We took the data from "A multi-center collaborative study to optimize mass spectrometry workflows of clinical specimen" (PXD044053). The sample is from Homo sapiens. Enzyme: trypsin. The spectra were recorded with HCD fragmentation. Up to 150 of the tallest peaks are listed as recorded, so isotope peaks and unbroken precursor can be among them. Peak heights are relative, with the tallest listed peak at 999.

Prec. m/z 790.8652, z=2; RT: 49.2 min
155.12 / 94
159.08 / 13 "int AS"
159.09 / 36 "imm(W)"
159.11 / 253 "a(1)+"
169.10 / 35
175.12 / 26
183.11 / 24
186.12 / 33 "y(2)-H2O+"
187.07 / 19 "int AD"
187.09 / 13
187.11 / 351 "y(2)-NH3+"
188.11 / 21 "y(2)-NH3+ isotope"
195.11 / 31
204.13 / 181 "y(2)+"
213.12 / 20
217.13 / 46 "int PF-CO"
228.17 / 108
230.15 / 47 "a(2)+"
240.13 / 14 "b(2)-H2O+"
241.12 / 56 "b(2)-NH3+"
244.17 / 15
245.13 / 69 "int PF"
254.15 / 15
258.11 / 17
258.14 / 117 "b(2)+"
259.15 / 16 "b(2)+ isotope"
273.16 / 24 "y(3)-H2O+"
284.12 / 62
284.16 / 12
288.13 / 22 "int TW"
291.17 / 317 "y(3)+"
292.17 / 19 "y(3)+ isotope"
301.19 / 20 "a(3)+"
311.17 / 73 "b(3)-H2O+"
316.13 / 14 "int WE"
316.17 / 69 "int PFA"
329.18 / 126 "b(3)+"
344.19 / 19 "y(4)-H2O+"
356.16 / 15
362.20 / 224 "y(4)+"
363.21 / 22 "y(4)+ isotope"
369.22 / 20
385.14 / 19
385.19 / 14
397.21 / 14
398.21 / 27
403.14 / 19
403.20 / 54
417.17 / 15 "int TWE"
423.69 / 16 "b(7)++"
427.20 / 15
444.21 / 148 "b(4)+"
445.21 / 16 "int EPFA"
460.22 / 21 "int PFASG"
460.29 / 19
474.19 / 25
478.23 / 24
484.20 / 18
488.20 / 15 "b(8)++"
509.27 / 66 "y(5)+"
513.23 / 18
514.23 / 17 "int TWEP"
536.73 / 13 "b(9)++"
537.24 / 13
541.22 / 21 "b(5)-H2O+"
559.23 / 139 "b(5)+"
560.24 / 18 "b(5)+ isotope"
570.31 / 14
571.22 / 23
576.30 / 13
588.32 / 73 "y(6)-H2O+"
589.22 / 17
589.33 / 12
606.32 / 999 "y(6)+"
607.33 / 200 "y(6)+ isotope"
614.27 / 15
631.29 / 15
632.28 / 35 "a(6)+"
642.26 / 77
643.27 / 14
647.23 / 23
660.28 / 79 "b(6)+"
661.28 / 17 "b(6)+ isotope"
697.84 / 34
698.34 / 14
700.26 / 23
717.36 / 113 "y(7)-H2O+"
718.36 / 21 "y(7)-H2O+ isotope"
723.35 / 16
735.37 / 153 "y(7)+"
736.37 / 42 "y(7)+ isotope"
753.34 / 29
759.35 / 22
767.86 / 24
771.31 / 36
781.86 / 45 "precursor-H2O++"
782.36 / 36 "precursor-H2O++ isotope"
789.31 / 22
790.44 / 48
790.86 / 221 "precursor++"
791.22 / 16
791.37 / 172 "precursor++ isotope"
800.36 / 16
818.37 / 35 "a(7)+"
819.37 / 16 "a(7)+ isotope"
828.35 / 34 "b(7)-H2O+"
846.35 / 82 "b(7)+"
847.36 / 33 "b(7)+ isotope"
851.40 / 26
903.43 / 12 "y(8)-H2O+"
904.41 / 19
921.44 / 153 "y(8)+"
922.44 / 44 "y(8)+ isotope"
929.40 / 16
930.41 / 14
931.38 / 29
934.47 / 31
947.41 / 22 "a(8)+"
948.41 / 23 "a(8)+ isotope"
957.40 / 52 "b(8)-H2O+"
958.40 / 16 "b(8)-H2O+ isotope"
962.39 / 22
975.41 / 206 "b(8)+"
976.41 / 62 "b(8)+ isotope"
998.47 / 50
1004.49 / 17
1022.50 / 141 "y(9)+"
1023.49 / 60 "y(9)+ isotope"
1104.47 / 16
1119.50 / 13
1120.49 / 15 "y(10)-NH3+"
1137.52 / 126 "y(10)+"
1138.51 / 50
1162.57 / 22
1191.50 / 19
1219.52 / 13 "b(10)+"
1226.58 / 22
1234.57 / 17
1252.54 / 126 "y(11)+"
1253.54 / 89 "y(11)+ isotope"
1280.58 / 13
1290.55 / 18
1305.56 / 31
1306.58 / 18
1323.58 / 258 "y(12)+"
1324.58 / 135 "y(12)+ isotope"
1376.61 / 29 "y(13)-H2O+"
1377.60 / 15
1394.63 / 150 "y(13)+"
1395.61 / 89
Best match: K[+58.0055]AADDTWEPFASGK - 75%
Measured neutral mass: 1579.716 Da